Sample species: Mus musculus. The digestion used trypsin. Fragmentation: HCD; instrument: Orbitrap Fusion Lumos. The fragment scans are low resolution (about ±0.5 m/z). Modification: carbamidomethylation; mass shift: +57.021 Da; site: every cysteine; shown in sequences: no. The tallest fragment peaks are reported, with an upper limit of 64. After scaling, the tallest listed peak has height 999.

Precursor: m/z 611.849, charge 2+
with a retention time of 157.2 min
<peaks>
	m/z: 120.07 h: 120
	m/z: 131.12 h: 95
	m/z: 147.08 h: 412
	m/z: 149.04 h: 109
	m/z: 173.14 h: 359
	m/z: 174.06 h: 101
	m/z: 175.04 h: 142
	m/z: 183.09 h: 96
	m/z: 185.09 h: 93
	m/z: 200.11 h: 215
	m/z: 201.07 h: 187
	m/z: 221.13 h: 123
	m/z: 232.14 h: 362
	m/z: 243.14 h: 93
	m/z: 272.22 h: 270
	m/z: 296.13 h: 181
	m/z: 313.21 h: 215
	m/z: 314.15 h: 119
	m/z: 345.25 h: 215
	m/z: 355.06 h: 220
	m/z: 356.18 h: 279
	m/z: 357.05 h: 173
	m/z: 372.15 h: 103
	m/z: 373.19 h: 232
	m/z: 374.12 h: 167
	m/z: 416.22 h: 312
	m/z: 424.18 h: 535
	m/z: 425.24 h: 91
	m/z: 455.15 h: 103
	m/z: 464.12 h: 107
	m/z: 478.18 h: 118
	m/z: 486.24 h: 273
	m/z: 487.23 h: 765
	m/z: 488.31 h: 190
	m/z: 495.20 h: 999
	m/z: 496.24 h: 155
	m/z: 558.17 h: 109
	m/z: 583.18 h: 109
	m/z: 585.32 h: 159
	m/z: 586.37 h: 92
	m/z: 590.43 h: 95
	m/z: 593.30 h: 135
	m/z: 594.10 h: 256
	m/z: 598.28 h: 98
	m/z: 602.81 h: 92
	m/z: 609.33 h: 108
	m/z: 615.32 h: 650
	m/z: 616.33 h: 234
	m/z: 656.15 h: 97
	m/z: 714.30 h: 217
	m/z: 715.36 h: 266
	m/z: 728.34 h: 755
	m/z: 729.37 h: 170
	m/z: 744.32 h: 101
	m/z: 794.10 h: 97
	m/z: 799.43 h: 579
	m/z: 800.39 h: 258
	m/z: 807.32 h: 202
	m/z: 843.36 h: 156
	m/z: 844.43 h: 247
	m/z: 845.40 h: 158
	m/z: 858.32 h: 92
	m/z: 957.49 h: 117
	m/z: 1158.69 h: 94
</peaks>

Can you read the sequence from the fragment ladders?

With a charge of 2+, the precursor at m/z 611.849 amounts to 1221.683 Da as a neutral molecule.

y-ion series, C-terminus onward, starting at 19.018 (water plus a proton):
y1 175.04: +156.02 = R
y2 232.14: +57.10 = G
y3 345.25: +113.11 = L/I
y4 416.22: +70.97 = A
y5 487.23: +71.01 = A
y6 615.32: +128.09 = K/Q
y7 728.34: +113.02 = L/I
y8 799.43: +71.09 = A
The last y ion falls 423.26 short of MH+, which corresponds to a stretch of undetermined residues

From a start of one proton (1.007), the b ions read from the N-terminal end:
b? 296.13: +295.12 = a stretch of undetermined residues
b? 424.18: +128.05 = K/Q
b? 495.20: +71.02 = A
b? 807.32: +312.12 = a gap consistent with R + R

The steps fix (295.12 Da)(K/Q)AL(K/Q)AALGR, where a mass stands for residues that they leave open. Leu and Ile weigh the same, so both are written L.

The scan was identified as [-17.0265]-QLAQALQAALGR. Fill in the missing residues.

The gap of 295.12 is [-17.0265]-QLA, calculated 295.153.
Peptide mass: 1221.683 Da (calculated).

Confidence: 99%
Annotation: y1 = 175.04, y2 = 232.14, b3 = 296.13, y3 = 345.25, y4 = 416.22, b4 = 424.18, b4 isotope = 425.24, b5-NH3 = 478.18, y5 = 487.23, y5 isotope = 488.31, b5 = 495.20, b5 isotope = 496.24, y6-NH3 = 598.28, parent-H2O 2+ = 602.81, y6 = 615.32, y6 isotope = 616.33, y7 = 728.34, y7 isotope = 729.37, y8 = 799.43, y8 isotope = 800.39, b8 = 807.32